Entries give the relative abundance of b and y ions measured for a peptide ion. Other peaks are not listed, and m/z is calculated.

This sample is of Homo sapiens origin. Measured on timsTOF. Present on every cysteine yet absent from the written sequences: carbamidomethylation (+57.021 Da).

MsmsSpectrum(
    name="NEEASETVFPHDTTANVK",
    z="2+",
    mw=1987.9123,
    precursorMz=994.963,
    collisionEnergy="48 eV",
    peak_list=[(360.224,44,"y3"),(373.135,26,"b3"),(444.173,65,"b4"),(532.309,33,"y5"),(633.357,27,"y6"),(748.384,60,"y7"),(761.295,58,"b7"),(860.363,58,"b8"),(885.442,37,"y8"),(982.495,41,"y9"),(1007.432,73,"b9"),(1129.564,100,"y10"),(1228.632,8,"y11"),(1329.680,28,"y12")]
)

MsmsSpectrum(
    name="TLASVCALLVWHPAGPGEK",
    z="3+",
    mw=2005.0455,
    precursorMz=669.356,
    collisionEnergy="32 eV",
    peak_list=[(430.230,43,"y4"),(487.251,32,"y5"),(655.341,45,"y7"),(687.880,60,"y13 2+"),(767.895,50,"y14 2+"),(792.400,63,"y8"),(817.430,48,"y15 2+"),(860.946,76,"y16 2+"),(896.464,100,"y17 2+"),(978.479,31,"y9"),(1077.548,36,"y10"),(1190.632,27,"y11")]
)

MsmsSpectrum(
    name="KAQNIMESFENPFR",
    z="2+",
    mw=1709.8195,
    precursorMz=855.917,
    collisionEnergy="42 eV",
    peak_list=[(419.240,23,"y3"),(533.283,100,"y4"),(662.326,25,"y5"),(809.394,34,"y6"),(815.408,61,"b7"),(896.426,66,"y7"),(1025.469,44,"y8"),(1156.509,21,"y9"),(1178.551,12,"b10"),(1269.593,35,"y10"),(1383.636,61,"y11"),(1582.732,8,"y13")]
)

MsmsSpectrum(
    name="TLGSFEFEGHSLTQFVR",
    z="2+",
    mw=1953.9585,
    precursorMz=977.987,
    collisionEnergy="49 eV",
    peak_list=[(421.256,100,"y3"),(506.261,34,"b5"),(549.314,79,"y4"),(650.362,58,"y5"),(850.478,9,"y7"),(1044.558,76,"y9"),(1105.495,35,"b10"),(1173.601,55,"y10"),(1320.670,9,"y11")]
)

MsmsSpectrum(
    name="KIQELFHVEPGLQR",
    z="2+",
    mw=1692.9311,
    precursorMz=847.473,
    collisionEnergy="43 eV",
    peak_list=[(303.178,75,"y2"),(370.245,38,"b3"),(499.287,81,"b4"),(570.336,100,"y5"),(612.372,35,"b5"),(699.378,46,"y6"),(759.440,64,"b6"),(798.447,77,"y7"),(896.499,22,"b7"),(935.506,47,"y8"),(995.567,57,"b8"),(1082.574,80,"y9"),(1195.658,27,"y10"),(1324.701,23,"y11")]
)

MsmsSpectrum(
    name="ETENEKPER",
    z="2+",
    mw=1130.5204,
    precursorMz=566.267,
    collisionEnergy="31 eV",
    peak_list=[(360.140,15,"b3"),(401.214,89,"y3"),(529.309,40,"y4"),(603.226,34,"b5"),(658.352,100,"y5"),(772.395,53,"y6")]
)

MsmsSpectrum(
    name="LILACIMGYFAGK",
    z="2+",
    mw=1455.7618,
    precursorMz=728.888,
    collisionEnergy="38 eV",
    peak_list=[(204.134,36,"y2"),(227.175,35,"b2"),(275.171,35,"y3"),(340.259,43,"b3"),(411.297,96,"b4"),(422.240,65,"y4"),(571.327,22,"b5"),(585.303,28,"y5"),(642.325,45,"y6"),(684.411,26,"b6"),(773.365,100,"y7"),(815.452,26,"b7"),(886.449,90,"y8"),(1046.480,41,"y9"),(1117.517,78,"y10"),(1230.601,11,"y11")]
)

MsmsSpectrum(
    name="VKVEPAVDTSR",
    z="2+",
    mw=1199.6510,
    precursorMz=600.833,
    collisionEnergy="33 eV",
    peak_list=[(228.171,7,"b2"),(327.239,18,"b3"),(363.199,15,"y3"),(456.282,18,"b4"),(478.226,2,"y4"),(577.294,10,"y5"),(624.372,8,"b6"),(648.331,21,"y6"),(723.440,11,"b7"),(745.384,100,"y7"),(838.467,7,"b8"),(874.427,18,"y8"),(939.515,7,"b9"),(973.495,49,"y9"),(1101.590,6,"y10")]
)